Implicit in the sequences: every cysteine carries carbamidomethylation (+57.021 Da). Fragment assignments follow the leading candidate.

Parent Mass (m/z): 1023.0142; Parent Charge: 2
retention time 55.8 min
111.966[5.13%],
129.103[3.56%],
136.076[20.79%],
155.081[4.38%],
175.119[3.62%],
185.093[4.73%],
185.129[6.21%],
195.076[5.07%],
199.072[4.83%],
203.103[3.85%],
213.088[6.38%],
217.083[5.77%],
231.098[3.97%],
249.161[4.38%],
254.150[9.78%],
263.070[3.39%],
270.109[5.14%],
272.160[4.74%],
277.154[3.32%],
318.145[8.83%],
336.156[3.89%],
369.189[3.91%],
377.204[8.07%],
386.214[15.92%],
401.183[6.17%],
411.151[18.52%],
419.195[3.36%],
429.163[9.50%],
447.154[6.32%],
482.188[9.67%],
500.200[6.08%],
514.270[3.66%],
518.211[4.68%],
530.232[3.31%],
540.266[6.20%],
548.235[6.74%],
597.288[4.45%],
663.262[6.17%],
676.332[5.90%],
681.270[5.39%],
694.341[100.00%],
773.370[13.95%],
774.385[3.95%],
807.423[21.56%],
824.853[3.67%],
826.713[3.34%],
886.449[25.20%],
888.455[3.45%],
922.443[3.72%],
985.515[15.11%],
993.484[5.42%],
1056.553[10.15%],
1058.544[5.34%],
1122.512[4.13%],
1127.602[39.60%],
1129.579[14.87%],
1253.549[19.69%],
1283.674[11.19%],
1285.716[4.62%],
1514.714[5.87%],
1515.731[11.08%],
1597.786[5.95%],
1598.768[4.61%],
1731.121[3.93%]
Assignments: 175.119 is y1, 185.129 is b2, 254.150 is b3-H2O, 272.160 is b3, 369.189 is y3-NH3, 386.214 is y3, 419.195 is internal-ASLM(+15.99), 514.270 is y4, 773.370 is y6, 886.449 is y7, 922.443 is y17-NH3++, 985.515 is y8, 1056.553 is y9, 1127.602 is y10, 1283.674 is y12, 1514.714 is b15-NH3
Top candidate: IASLM(+15.99)DDGVAAVIMQQPNR, high, 98%
Chemical formula: C85H145N25O29S2
Calculated mass: 2044.0081 Da
Precursor error: +2.8 ppm
Matched intensity: 30%
From protein: Glycine dehydrogenase subunit 1 (gcvP1, S5ZVJ8)
Apparently also in the isolation window: ETDTAYIMEADLPGYTEK [z=2] - 231.098 is b2, 377.204 is y3, 518.211 is b5, 540.266 is y4, 597.288 is y5, 681.270 is b6, 694.341 is y6, 807.423 is y7, 993.484 is y9

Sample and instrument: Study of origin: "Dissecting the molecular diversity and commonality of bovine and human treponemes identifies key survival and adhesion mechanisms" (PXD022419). Sample conditions: organism: Treponema pedis; material: cell pellet. The digest was prepared with trypsin. The experiment used Q Exactive as its mass spectrometer.